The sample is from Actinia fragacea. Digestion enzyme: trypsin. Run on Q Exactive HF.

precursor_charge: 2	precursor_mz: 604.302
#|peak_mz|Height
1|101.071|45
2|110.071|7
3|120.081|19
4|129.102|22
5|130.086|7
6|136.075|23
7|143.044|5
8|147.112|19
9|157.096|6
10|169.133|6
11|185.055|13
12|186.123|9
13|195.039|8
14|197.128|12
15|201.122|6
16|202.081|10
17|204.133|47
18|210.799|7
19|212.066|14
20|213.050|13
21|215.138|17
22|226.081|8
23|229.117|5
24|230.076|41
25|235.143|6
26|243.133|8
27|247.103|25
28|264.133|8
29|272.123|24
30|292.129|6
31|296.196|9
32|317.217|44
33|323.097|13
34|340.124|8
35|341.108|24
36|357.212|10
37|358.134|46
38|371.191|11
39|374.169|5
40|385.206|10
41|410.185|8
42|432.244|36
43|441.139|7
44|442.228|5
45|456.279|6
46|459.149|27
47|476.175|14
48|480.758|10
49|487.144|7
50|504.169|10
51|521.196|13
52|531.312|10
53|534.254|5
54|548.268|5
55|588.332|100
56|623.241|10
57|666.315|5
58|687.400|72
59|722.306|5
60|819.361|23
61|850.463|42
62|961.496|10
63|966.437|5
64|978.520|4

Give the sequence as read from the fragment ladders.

A neutral mass of 1206.589 Da follows from the precursor at m/z 604.302 with charge 2+.

y ladder (C-terminus first), start = water + proton (19.018):
y1 147.112: +128.094 = K
y2 204.133: +57.021 = G
y3 317.217: +113.084 = L/I
y4 432.244: +115.027 = D
y5 531.312: +99.068 = V
y6 588.332: +57.020 = G
y7 687.400: +99.068 = V
y8 850.463: +163.063 = Y
y9 978.520: +128.057 = Q
Last y ion to MH+: 229.08 = perhaps D + N (order unknown)

b ladder from the N-terminus, baseline proton = 1.007:
b2 230.076: +229.069 = perhaps D + N (order unknown)
b3 358.134: +128.058 = Q
b4 521.196: +163.062 = Y

Partial sequence: {229.069}QYVGVDLGK. L = Leu or Ile.

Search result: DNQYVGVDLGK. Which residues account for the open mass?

229.069: DN, 229.070 by calculation
The whole peptide comes to 1206.588 Da, against 1206.589 measured.

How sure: confident
Assignments: 588.332 -> y6+, 687.400 -> y7+, 204.133 -> y2+, 358.134 -> b3+, 101.071 -> immonium Q, 317.217 -> y3+, 850.463 -> y8+, 230.076 -> b2+, 432.244 -> y4+, 341.108 -> b3-NH3+, 272.123 -> internal GVD, 136.075 -> immonium Y, 129.102 -> y1-H2O+, 147.112 -> y1+, 212.066 -> b2-H2O+, 521.196 -> b4+, 213.050 -> b2-NH3+, 371.191 -> internal VGVD, 385.206 -> internal GVDL, 531.312 -> y5+, 480.758 -> y9-H2O++, 202.081 -> a2+, 504.169 -> b4-NH3+, 961.496 -> y9-NH3+, 186.123 -> y2-H2O+, 264.133 -> internal QY-CO, 340.124 -> b3-H2O+, 130.086 -> y1-NH3+, 157.096 -> internal VG, 201.122 -> internal DL-CO, 292.129 -> internal QY, 229.117 -> internal DL, 978.520 -> y9+